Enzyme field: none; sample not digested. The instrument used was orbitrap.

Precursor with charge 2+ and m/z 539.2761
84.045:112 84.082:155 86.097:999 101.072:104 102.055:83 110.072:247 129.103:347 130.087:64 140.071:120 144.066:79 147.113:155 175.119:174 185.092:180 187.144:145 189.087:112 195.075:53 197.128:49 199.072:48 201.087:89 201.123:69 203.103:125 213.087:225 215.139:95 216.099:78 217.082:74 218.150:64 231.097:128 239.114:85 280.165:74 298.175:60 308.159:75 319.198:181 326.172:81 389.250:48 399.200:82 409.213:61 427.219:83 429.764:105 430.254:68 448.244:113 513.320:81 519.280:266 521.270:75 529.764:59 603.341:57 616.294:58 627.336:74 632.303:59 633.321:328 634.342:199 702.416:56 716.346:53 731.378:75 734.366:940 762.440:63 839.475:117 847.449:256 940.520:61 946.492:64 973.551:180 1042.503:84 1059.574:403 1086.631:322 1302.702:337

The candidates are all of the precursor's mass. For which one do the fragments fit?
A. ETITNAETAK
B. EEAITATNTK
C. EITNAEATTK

A; ETITNAETAK.

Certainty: very strong, 99%
Interpreted peaks:
* 147.11 = y1
* 218.15 = y2
* 319.20 = y3
* 448.24 = y4
* 519.28 = y5
* 633.32 = y6
* 734.37 = y7
* 847.45 = y8
* 231.10 = b2
* 129.10 = y1-H2O
* 130.09 = y1-NH3
* 201.12 = y2-NH3
* 616.29 = y6-NH3
* 308.16 = y6-H2O 2+
* 213.09 = b2-H2O
* 326.17 = b3-H2O
* 427.22 = b4-H2O
* 102.06 = a1
* 203.10 = a2
* 187.14 = int(TI-CO)
* 197.13 = int(TI-H2O)
* 201.09 = int(AE)
* 215.14 = int(TI)
* 216.10 = int(TN)
* 84.05 = immonium E-H2O
* 84.08 = immonium K-NH3
* 86.10 = immonium L/I